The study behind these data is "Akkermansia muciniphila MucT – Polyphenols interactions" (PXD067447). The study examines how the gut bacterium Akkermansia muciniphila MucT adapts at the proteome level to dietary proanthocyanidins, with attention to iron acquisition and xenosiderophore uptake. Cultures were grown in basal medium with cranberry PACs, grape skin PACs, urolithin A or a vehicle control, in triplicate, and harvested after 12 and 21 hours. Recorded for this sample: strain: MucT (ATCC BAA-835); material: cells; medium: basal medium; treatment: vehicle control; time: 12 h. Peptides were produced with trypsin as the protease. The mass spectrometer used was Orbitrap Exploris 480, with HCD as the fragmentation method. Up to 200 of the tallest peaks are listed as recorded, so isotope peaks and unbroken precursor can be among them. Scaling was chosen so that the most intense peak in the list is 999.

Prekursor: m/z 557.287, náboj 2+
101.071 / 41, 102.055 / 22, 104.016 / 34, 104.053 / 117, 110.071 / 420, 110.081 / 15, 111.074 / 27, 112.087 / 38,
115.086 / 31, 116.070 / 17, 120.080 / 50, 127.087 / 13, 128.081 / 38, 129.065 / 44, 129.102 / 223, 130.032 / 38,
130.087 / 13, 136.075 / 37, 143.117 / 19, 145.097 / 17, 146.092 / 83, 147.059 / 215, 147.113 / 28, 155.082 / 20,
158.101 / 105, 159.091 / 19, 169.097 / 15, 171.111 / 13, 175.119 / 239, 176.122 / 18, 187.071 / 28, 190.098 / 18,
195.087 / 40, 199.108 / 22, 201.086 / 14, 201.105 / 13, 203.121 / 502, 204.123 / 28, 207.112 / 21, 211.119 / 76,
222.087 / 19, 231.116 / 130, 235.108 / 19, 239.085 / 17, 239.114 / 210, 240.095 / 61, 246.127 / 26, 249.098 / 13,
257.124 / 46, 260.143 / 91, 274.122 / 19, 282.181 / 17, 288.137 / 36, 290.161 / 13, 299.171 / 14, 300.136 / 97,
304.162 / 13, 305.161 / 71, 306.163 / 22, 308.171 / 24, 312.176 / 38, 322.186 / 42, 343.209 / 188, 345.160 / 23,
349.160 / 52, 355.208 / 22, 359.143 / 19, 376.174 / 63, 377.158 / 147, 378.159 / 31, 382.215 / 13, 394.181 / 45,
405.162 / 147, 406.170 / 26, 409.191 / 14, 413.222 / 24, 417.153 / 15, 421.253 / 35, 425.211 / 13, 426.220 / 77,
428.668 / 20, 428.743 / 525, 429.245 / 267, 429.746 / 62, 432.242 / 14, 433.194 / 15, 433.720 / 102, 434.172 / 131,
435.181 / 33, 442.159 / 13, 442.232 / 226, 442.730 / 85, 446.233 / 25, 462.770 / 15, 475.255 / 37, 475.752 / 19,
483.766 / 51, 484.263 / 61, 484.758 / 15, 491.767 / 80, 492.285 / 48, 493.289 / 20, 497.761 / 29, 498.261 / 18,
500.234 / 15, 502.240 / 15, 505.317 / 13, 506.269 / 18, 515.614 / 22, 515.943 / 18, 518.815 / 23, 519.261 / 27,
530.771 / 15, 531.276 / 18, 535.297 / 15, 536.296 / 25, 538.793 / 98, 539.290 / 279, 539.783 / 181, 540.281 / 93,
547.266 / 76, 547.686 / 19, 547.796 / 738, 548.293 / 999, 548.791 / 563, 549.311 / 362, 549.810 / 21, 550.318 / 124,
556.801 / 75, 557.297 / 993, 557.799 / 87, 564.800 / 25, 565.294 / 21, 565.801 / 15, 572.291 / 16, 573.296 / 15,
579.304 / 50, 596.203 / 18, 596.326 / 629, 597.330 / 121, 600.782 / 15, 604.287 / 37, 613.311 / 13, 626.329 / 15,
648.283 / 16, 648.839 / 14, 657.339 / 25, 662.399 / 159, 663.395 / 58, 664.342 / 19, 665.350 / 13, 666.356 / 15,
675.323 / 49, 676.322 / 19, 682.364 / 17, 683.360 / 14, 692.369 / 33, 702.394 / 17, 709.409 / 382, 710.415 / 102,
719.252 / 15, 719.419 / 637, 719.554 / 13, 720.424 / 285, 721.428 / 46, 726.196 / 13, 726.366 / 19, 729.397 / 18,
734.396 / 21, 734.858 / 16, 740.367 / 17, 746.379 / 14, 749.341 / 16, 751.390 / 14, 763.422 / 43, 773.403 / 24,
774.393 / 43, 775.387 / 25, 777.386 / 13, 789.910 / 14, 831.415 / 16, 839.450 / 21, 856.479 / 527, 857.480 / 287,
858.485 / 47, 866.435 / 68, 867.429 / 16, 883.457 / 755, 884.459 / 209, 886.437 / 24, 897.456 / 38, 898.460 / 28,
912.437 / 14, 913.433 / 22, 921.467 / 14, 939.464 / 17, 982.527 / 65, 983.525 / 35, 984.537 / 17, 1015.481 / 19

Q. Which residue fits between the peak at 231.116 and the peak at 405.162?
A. Subtraction gives 174.046, which matches the residue mass of cysteine (C) with propionamide (174.046).

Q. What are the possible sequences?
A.
#1 MVC[+71.0371]LGLNHR (probable, 90%)

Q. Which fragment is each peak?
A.
883.457: y(7)
596.326: y(5)
203.121: a(2)
110.071: imm H
709.409: y(6)
175.119: y(1)
442.232: y(7) 2+
884.459: y(7) iso1
405.162: b(3)
231.116: b(2)
597.330: y(5) iso1
104.053: imm M
433.720: y(7)-NH3 2+
710.415: y(6) iso1
442.730: y(7) 2+ iso1
491.767: y(8) 2+
426.220: y(3)
866.435: y(7)-NH3
982.527: y(8)
579.304: y(5)-NH3
312.176: y(2)
112.087: imm R-NH3
983.525: y(8) iso1
204.123: a(2) iso1
111.074: imm H iso1
345.160: int C[+71.0371]LG
355.208: y(6) 2+
176.122: y(1) iso1
984.537: y(8) iso2
500.234: b(4)-H2O
409.191: y(3)-NH3

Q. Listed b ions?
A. b2 and b3.

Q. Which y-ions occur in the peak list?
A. y1, y2, y3, y5, y6, y7 and y8.

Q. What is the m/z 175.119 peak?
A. m/z 175.119 is identified as y(1), representing the last residue (R), charge 1+.

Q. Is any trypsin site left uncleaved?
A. Missed cleavages: none.